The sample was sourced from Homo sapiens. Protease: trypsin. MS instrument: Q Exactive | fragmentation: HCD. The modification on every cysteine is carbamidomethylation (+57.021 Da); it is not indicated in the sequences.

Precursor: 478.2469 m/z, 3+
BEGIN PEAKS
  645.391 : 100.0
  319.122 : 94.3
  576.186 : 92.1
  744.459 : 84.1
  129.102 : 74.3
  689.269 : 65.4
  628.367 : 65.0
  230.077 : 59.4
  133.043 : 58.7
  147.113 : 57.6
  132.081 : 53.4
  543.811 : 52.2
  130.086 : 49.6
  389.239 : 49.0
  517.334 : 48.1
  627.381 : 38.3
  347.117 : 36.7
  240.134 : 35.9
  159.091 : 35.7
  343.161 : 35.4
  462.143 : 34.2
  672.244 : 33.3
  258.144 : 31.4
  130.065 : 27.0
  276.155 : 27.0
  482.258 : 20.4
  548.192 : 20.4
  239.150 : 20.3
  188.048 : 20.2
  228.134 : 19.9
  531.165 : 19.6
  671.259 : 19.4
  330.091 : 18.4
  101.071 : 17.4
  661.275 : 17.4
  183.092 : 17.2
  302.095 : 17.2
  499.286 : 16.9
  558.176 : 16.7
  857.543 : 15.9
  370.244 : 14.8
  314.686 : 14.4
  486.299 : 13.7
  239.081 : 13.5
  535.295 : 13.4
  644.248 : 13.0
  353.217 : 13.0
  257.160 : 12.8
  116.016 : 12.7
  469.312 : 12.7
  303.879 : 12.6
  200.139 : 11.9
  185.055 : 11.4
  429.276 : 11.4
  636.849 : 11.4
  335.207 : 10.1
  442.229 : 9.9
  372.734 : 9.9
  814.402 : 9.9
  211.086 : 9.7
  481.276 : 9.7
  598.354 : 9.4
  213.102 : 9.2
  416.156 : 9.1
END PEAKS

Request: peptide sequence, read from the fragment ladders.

With a charge of 3+, the precursor at m/z 478.2469 amounts to 1431.719 Da as a neutral molecule.

Starting from water plus a proton (19.018), the y series reads from the C-terminus:
y1 147.113: +128.095 = K
y2 276.155: +129.042 = E
y3 389.239: +113.084 = L/I
y4 517.334: +128.095 = K
y5 645.391: +128.057 = Q
y6 744.459: +99.068 = V
y7 857.543: +113.084 = L/I
Last y ion to MH+: 575.18 = an unresolved gap

b series, N-terminal end first, starting from the mass of a proton (1.007):
b2 347.117: +346.110 = maybe C(+57.02) + W; order not shown
b3 462.143: +115.026 = D
b4 576.186: +114.043 = N
b5 689.269: +113.083 = L/I

From these steps alone: <346.110>DNLVQKLEK. Each L may be isoleucine.

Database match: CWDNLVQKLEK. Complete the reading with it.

C[+57.0215]W weighs 346.110, for the gap of 346.110.
Its calculated mass is 1431.718 Da, and the precursor gives 1431.719.

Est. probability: 0.99
Peak assignments: 147.113 (y1), 276.155 (y2), 389.239 (y3), 517.334 (y4), 645.391 (y5), 744.459 (y6), 372.734 (y6^2), 857.543 (y7), 429.276 (y7^2), 486.299 (y8^2), 543.811 (y9^2), 636.849 (y10^2), 347.117 (b2), 462.143 (b3), 576.186 (b4), 689.269 (b5), 129.102 (y1-H2O), 130.086 (y1-NH3), 258.144 (y2-H2O), 627.381 (y5-H2O), 628.367 (y5-NH3), 314.686 (y5-NH3^2), 535.295 (y9-NH3^2), 558.176 (b4-H2O), 671.259 (b5-H2O), 672.244 (b5-NH3), 133.043 (a1), 319.122 (a2), 548.192 (a4), 661.275 (a5), 200.139 (internal NL-CO), 228.134 (internal NL), 230.077 (internal DN), 257.160 (internal QK), 343.161 (internal DNL), 370.244 (internal QKL), 416.156 (internal WDN), 442.229 (internal DNLV), 469.312 (internal LVQK), 499.286 (internal QKLE), 101.071 (Q immonium), 159.091 (W immonium)